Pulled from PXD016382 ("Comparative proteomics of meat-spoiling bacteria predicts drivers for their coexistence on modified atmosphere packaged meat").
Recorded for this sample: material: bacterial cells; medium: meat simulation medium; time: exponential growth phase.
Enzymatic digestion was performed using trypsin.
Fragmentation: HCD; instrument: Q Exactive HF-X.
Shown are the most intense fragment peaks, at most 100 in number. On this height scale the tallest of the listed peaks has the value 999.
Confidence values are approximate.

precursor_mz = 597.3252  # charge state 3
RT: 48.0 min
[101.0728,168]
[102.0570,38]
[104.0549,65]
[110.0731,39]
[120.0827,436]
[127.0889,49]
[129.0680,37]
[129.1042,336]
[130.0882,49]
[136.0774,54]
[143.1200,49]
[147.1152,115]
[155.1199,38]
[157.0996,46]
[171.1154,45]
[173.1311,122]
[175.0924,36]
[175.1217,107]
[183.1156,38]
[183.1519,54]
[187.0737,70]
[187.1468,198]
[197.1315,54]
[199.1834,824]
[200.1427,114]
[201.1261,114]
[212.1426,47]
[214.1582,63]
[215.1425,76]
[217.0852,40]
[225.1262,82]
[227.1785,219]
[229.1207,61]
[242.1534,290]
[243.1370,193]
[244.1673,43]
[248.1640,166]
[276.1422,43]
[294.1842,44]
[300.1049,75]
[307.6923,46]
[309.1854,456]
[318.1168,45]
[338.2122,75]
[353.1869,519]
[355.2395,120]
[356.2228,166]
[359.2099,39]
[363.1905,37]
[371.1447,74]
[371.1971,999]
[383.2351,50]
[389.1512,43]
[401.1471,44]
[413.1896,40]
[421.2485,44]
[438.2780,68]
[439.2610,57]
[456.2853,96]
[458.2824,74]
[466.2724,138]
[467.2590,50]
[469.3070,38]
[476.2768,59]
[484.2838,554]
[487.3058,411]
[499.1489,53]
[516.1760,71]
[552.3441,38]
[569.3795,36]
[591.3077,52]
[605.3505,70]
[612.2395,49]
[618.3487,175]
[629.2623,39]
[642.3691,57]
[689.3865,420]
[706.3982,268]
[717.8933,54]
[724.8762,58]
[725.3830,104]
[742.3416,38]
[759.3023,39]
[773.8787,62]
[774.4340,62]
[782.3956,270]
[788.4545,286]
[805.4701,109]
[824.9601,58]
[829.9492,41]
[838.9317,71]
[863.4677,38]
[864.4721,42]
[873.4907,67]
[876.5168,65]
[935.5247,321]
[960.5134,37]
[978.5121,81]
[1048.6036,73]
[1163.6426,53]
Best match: IIDGNNDLFVAMPSKR
Probability correct: 99%
Modified residues: none
Mass error: +19.3 ppm
Cleavages seen: 11 of 15
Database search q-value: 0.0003
Taxon: Brochothrix thermosphacta
Residues the ladder does not order: G4-N6, P13-K15
Ions assigned: 104.0549 M immonium, 120.0827 F immonium, 175.1217 y1, 199.1834 a2, 227.1785 b2, 401.1471 int. DGNN, 487.3058 y4, 618.3487 y5, 689.3865 y6, 724.8762 y13^2, 742.3416 b7, 773.8787 y14-NH3^2, 782.3956 y14^2, 788.4545 y7, 838.9317 y15^2, 935.5247 y8, 1048.6036 y9, 1163.6426 y10
Likely interfering peptide: GVM(ox)KPIPTLYRPLQSVDIDTK, 4+, precursor 597.59. Ions: 147.1152 y1, 157.0996 b2, 248.1640 y2, 363.1905 y3, 476.2768 y4, 591.3077 y5, 642.3691 b6